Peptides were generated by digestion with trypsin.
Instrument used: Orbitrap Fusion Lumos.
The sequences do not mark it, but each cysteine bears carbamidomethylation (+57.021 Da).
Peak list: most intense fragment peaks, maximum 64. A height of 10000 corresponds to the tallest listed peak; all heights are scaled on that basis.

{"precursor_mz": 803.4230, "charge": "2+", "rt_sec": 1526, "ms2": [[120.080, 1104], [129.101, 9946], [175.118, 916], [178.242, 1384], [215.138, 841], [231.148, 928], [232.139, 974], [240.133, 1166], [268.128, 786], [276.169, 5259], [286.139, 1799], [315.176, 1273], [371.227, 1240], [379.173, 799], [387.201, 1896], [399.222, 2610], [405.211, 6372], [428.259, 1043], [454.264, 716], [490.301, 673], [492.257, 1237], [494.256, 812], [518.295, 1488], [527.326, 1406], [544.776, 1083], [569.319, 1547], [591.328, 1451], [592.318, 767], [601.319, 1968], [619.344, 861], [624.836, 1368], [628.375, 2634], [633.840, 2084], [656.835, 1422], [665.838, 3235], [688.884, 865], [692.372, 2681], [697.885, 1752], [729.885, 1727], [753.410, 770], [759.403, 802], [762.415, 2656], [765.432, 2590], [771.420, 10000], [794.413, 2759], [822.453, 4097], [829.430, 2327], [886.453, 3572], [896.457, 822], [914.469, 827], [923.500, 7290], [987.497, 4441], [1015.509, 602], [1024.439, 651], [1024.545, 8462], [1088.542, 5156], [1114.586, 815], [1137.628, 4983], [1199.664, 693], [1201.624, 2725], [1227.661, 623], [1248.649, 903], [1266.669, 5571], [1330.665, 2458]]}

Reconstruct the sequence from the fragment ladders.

Charge 2+ and m/z 803.4230 put the neutral mass of the precursor at 1604.831 Da.

y ladder from the C-terminus, baseline water + proton = 19.018:
y1 175.118: +156.100 = R
y2 232.139: +57.021 = G
y3 379.173: +147.034 = M(+15.99)
y4 492.257: +113.084 = L/I
y5 591.328: +99.071 = V
y6 692.372: +101.044 = T
y7 829.430: +137.058 = H
y8 886.453: +57.023 = G
y9 987.497: +101.044 = T
y10 1088.542: +101.045 = T
y11 1201.624: +113.082 = L/I
y12 1330.665: +129.041 = E
Last y ion to MH+: 275.17 = a gap that fits F + K (order open)

b fragments, read from the N-terminus, starting with one proton (1.007):
b2 276.169: +275.162 = a gap that fits F + K (order open)
b3 405.211: +129.042 = E
b4 518.295: +113.084 = L/I
b5 619.344: +101.049 = T
b? 914.469: +295.125 = an unassigned stretch
b? 1015.509: +101.040 = T
b? 1114.586: +99.077 = V
b? 1227.661: +113.075 = L/I
From the last b ion to the whole peptide (MH+, less water): 360.17 = an unassigned stretch

Reading, N- to C-terminus: [gap 275.162]ELTTGHTVLM[Oxidation]GR (unresolved stretches are given as masses). Any L could be I.

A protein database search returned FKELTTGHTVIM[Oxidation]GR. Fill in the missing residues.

Gap 275.162 -> FK (275.163)
Calculated mass 1604.834 Da; observed 1604.831 Da.

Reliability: very high
What each peak is:
m/z 771.420: parent-64^2
m/z 1024.545: y10-64
m/z 923.500: y9-64
m/z 405.211: b3
m/z 1266.669: y12-64
m/z 276.169: b2
m/z 1088.542: y10
m/z 1137.628: y11-64
m/z 987.497: y9
m/z 822.453: y8-64
m/z 886.453: y8
m/z 665.838: y12^2
m/z 794.413: parent-18^2
m/z 1201.624: y11
m/z 692.372: y6
m/z 628.375: y6-64
m/z 765.432: y7-64
m/z 1330.665: y12
m/z 829.430: y7
m/z 633.840: y12-64^2
m/z 601.319: y11^2
m/z 387.201: b3-18
m/z 697.885: y13-64^2
m/z 729.885: y13^2
m/z 569.319: y11-64^2
m/z 518.295: b4
m/z 591.328: y5
m/z 656.835: y12-18^2
m/z 527.326: y5-64
m/z 315.176: y3-64
m/z 371.227: internal-KEL
m/z 492.257: y4
m/z 120.080: imm. F
m/z 544.776: y10^2
m/z 428.259: y4-64
m/z 232.139: y2
m/z 175.118: y1
m/z 619.344: b5
m/z 215.138: internal-LT
m/z 914.469: b8
m/z 896.457: b8-18
m/z 1114.586: b10
m/z 494.256: y9^2
m/z 759.403: b7-18
m/z 379.173: y3
m/z 592.318: y11-18^2
m/z 1199.664: a11
m/z 490.301: a4
m/z 1227.661: b11
m/z 1015.509: b9